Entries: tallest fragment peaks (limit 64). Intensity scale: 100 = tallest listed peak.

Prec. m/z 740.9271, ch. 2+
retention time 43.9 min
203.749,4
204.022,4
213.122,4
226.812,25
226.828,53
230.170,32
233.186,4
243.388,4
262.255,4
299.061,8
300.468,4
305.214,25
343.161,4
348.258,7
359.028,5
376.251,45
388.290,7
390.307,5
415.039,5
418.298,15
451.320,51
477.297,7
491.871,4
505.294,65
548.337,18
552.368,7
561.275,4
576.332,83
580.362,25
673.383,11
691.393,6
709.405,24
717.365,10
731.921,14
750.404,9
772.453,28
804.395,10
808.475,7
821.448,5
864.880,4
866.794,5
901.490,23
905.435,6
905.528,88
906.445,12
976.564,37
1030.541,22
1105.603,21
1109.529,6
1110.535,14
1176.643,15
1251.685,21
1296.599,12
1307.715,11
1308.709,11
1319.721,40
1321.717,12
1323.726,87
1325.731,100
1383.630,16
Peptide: [+304.2071]-AEAPVEEK[+304.2071] (99%)
PTMs: a TMTpro tag on the N-terminus and a TMTpro tag on K8
Chemical formula: C53[13C]14H111N11[15N]4O21
Bond coverage: 7 of 7
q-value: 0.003
Observed mass: 1479.840 Da
Termini: one end was not made by the enzyme
Stretches of unproven order: none
Assignments:
* 451.320 = y1
* 580.362 = y2
* 709.405 = y3
* 808.475 = y4
* 905.528 = y5
* 976.564 = y6
* 1105.603 = y7
* 376.251 = b1
* 505.294 = b2
* 576.332 = b3
* 673.383 = b4
* 772.453 = b5
* 901.490 = b6
* 1030.541 = b7
* 691.393 = y3-H2O
* 348.258 = a1
* 477.297 = a2
* 548.337 = a3
* 731.921 = p-H2O++
* 305.214 = whole tag

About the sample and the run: Proteolysis was carried out with trypsin. Acquisition instrument: Orbitrap Fusion Lumos.